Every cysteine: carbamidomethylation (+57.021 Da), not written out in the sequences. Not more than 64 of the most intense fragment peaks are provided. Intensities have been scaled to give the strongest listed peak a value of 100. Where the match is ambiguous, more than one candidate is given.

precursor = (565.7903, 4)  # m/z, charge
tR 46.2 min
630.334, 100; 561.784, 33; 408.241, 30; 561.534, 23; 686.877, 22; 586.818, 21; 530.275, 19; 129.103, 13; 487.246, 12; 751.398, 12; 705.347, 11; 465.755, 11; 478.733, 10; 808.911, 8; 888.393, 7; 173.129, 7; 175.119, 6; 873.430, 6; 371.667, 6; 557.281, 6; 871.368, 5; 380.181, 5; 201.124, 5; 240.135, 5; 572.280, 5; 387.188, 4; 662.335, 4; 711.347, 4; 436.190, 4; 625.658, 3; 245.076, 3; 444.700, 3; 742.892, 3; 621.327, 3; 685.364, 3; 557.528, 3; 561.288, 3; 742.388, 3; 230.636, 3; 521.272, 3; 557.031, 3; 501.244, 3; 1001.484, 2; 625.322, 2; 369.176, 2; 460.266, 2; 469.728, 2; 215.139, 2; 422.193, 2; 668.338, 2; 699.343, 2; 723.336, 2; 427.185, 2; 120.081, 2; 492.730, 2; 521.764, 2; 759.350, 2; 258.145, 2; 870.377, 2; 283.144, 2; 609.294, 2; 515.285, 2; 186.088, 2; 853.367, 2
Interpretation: KEEKEDEISLEDLIERER (99%)
Elemental formula: C94H158N26O38
Share of listed intensity explained: 83%
Bond coverage: 14 of 17
Protein: Zinc finger CCCH domain-containing protein 15 (ZC3H15, Q8WU90)
Taxon: Homo sapiens
Order not fixed by the main ion series: L13-E15, R16-E17
Assigned peaks: int IS-CO at 173.129 | y1 at 175.119 | int IS at 201.124 | y3^2+ at 230.636 | b2-H2O at 240.135 | int ED at 245.076 | b2 at 258.145 | b3-H2O at 369.176 | b6-NH3^2+ at 371.667 | b6^2+ at 380.181 | b3 at 387.188 | y6^2+ at 408.241 | b7-NH3^2+ at 436.190 | b7^2+ at 444.700 | y3 at 460.266 | y7^2+ at 465.755 | b8-NH3^2+ at 492.730 | b8^2+ at 501.244 | b4 at 515.285 | y8-H2O^2+ at 521.272 | y8-NH3^2+ at 521.764 | y8^2+ at 530.275 | parent-H2O^4+ at 561.288 | parent-NH3^4+ at 561.534 | parent-NH3^4+ isotope at 561.784 | y4-NH3 at 572.280 | y9^2+ at 586.818 | y10-H2O^2+ at 621.327 | y15^3+ at 625.322 | y15^3+ isotope at 625.658 | y10^2+ at 630.334 | y16^3+ at 668.338 | y5-NH3 at 685.364 | y11^2+ at 686.877 | y17^3+ at 711.347 | b12^2+ at 723.336 | y12-H2O^2+ at 742.388 | y12-H2O^2+ isotope at 742.892 | y12^2+ at 751.398 | b6 at 759.350 | y13^2+ at 808.911 | b7-H2O at 870.377 | b7-NH3 at 871.368 | y14^2+ at 873.430 | b7 at 888.393 | b8 at 1001.484

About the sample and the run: The sample under study is from Homo sapiens. Protease: trypsin. Fragmented using HCD.